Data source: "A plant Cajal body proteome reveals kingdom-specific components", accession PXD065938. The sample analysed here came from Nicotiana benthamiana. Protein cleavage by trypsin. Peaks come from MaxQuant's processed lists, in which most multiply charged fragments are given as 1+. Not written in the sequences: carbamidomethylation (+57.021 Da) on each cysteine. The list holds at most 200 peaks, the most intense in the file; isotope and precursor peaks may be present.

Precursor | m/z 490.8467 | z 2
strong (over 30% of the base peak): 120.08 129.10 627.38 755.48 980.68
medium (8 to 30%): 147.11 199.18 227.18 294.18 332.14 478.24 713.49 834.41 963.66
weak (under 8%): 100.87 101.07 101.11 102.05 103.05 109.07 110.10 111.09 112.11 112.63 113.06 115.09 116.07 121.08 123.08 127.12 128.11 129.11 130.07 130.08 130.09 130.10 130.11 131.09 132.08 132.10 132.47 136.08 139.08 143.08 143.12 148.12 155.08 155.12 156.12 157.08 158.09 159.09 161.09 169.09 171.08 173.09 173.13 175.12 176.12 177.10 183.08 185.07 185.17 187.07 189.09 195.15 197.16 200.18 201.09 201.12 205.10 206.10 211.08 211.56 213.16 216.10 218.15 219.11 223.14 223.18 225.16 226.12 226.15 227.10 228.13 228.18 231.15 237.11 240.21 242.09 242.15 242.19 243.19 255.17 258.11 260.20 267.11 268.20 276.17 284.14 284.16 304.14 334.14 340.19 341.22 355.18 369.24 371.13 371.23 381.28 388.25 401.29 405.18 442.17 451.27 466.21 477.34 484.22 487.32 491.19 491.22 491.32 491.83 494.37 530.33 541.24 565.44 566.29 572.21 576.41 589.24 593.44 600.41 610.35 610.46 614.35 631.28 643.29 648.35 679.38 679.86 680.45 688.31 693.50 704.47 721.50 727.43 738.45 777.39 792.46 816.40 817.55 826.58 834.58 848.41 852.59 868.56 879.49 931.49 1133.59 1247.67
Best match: (+26)-KLLLVQLK
Confidence: possible, 40%
Runners-up: none of these [possible, 60%]
Neutral mass: 979.679 Da
Fragment ions: [(101.07, "Imm-Q"), (101.11, "Imm-K"), (127.12, "a1"), (129.10, "y1-H2O"), (130.09, "y1-NH3"), (131.09, "y1-NH3+i"), (147.11, "y1"), (148.12, "y1+i"), (155.12, "b1"), (156.12, "b1+i"), (240.21, "a2"), (242.19, "y2-H2O"), (243.19, "y2-H2O+i"), (260.20, "y2"), (268.20, "b2"), (371.23, "y3-NH3"), (381.28, "b3"), (388.25, "y3"), (477.34, "b4-NH3"), (487.32, "y4"), (494.37, "b4"), (565.44, "a5"), (576.41, "b5-NH3"), (593.44, "b5"), (600.41, "y5"), (693.50, "a6"), (704.47, "b6-NH3"), (713.49, "y6"), (721.50, "b6"), (817.55, "b7-NH3"), (826.58, "y7"), (834.58, "b7"), (980.68, "parent")]